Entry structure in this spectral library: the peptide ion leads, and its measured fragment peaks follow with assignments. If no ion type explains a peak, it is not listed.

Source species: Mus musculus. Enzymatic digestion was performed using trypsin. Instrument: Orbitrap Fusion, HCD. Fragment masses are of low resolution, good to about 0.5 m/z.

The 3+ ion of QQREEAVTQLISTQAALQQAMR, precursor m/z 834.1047
129.1	628	b2(2+)
175.2	422	y1
306.2	214	y2
471.7	364	b8(2+)
505.3	313	y4
535.9	744	b9(2+)
592.5	925	b10(2+)
633.4	533	y5
649.0	294	b11(2+)
725.3	307	b6-17
746.4	511	y6
817.5	999	y7
841.4	465	b7
878.2	488	b16(2+)
888.5	772	y8
914.5	333	a8
1016.6	730	y9
1070.5	547	b9
1071.6	371	b9 iso1
1183.6	279	b10
1204.6	658	y11
1205.6	506	y11 iso1
1296.8	375	b11
1297.7	202	b11 iso1
1317.7	308	y12
1318.7	182	y12 iso1
1466.7	38	b13-18
ID confidence: 0.99

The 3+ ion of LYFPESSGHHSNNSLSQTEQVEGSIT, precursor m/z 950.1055
136.1	248	imm Y
233.2	182	y2
249.1	660	a2
277.2	714	b2
359.2	162	y4-18
369.2	79	b6(2+)
424.3	177	b3
488.3	45	y5-18
506.2	81	y5
587.4	44	y6-18
605.3	53	y6
657.1	85	y18(3+) or b18-18(3+)
706.1	89	b19(3+)
748.9	144	b20(3+)
782.1	140	b21(3+)
836.1	104	b15(2+)
879.8	113	b16(2+)
943.8	253	b17(2+)
984.7	343	y18(2+)
1058.7	427	b19(2+)
1122.8	999	b20(2+)
1172.0	215	b21(2+)
1236.8	251	b22(2+)
1265.2	130	b23(2+)
1299.9	581	b24-18(2+)
1308.8	181	b24(2+)
ID confidence: 0.99

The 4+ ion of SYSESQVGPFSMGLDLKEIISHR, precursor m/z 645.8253
136.1	122	imm Y
175.2	98	y1
223.2	728	a2
251.2	170	b2
320.2	43	b3-18
338.2	53	b3
399.2	128	y3
449.3	72	b4-18
498.5	106	y8(2+)
512.3	106	y4
581.8	236	y15(3+)
625.5	158	y5
641.1	363	y11(2+)
682.4	123	b6
706.6	269	y12(2+)
750.2	615	y13(2+)
754.5	143	y6
823.7	322	y14(2+)
872.2	696	y15(2+)
882.6	99	y7
900.7	999	y16(2+)
949.9	182	y17(2+)
995.7	85	y8
1014.3	34	y18(2+)
1057.8	69	y19(2+)
1110.6	88	y9
1111.6	56	y9 iso1
1223.7	24	y10
1224.7	11	y10 iso1
1280.7	70	y11
1281.7	42	y11 iso1
1411.8	14	y12
ID confidence: 0.99

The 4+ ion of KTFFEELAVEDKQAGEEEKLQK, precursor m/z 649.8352
129.2	710	y1-18
147.1	237	y1
388.3	120	y3
468.4	127	y12(3+)
499.4	100	y4-17
544.5	276	y14(3+)
568.4	245	y15(3+)
644.5	543	y11(2+)
702.1	393	y12(2+)
766.6	638	y13(2+)
782.5	522	b6
816.2	999	y14(2+)
851.7	774	y15(2+)
895.5	346	b7
908.2	263	y16(2+)
960.5	204	y8
966.5	299	b8
1110.9	138	y19(2+)
1159.6	70	y10
ID confidence: 0.99

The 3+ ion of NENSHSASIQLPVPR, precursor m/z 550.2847
157.1	122	y1-18
175.1	149	y1
234.9	211	y4(2+)
244.1	121	b2
272.2	258	y2
468.3	999	y4
469.4	317	y4 iso1
581.4	258	y5
709.5	140	y6
809.3	131	b8-18
827.3	201	b8
828.3	102	b8 iso1
940.4	69	b9
1051.5	30	b10-17
1068.5	148	b10
1069.5	71	b10 iso1
1181.5	18	b11
ID confidence: 0.99

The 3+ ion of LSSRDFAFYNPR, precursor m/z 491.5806
120.2	290	imm F
136.2	300	imm Y
173.2	102	a2
175.2	152	y1
201.2	78	b2
255.2	147	y2-17
272.2	190	y2
369.2	69	y3-17
386.3	230	y3
387.3	76	y3 iso1
549.3	475	y4
550.3	151	y4 iso1
559.4	114	b5
637.0	419	y10(2+)
680.5	999	y11(2+)
696.4	319	y5
697.4	136	y5 iso1
706.4	95	b6
767.4	69	y6
777.4	279	b7
778.4	114	b7 iso1
914.4	31	y7
915.4	19	y7 iso1
924.5	119	b8
925.4	70	b8 iso1
1029.5	29	y8
1030.5	23	y8 iso1
ID confidence: 0.99